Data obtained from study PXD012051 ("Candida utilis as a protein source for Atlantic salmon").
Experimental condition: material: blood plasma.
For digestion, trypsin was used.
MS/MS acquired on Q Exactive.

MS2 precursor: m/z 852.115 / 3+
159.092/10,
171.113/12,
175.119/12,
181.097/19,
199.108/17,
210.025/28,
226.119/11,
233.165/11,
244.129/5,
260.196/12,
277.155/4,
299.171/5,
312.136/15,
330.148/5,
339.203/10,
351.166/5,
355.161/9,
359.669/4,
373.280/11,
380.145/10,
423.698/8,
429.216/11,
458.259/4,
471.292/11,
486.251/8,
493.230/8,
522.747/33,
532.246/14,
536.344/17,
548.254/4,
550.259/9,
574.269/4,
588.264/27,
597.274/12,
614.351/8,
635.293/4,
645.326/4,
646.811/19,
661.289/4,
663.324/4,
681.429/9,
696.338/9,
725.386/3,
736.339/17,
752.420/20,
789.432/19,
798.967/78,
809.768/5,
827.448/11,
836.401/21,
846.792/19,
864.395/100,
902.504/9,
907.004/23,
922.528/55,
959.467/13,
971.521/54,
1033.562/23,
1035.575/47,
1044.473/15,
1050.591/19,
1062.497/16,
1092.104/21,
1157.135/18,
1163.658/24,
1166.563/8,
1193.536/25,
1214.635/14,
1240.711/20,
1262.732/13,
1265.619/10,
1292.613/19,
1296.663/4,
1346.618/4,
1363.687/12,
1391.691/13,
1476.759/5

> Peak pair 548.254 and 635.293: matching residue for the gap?
That is a gap of 87.039, so it matches serine (S) (residue mass 87.032).

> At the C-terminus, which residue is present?
That is lysine (K).

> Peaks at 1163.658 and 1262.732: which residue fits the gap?
Subtraction gives 99.074, which matches the residue mass of valine (V) (99.068).

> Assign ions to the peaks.
int(GL) = 171.113 | int(PT-H2O) = 181.097 | int(PT) = 199.108 | int(QP) = 226.119 | y(2) = 260.196 | int(YL) = 277.155 | int(LQG) = 299.171 | int(PTM-H2O) = 312.136 | int(PTM) = 330.148 | b(8)-H2O++ = 359.669 | y(3) = 373.280 | int(SEY) = 380.145 | b(9)-H2O++ = 423.698 | int(PTMV) = 429.216 | int(LSEY) = 493.230 | b(11)-H2O++ = 522.747 | y(4) = 536.344 | b(6) = 548.254 | b(12)-H2O++ = 588.264 | b(12)++ = 597.274 | b(7) = 635.293 | b(13)++ = 646.811 | b(14)++ = 696.338 | b(8) = 736.339 | y(6) = 752.420 | b(17)-H2O++ = 836.401 | b(9) = 864.395 | y(8) = 922.528 | y(9)-NH3 = 1033.562 | b(11)-H2O = 1044.473 | y(9) = 1050.591 | b(11) = 1062.497 | y(10) = 1163.658 | b(12) = 1193.536 | y(11) = 1262.732 | b(13) = 1292.613 | a(14) = 1363.687 | b(14) = 1391.691

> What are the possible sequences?
RGGGYGSTQPTMVVLQGLSEYLIK (confidence 0.99)

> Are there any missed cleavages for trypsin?
The enzyme failed to cut after R1, giving a count of 1.

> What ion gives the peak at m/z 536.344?
The peak at m/z 536.344 belongs to y(4), i.e. the last 4 residues (YLIK), charge 1+.

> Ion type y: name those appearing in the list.
y2, y3, y4, y6, y8, y9, y10 and y11.

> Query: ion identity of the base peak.
You are looking at b(9) at m/z 864.395, which corresponds to the first 9 residues (RGGGYGSTQ), charge 1+.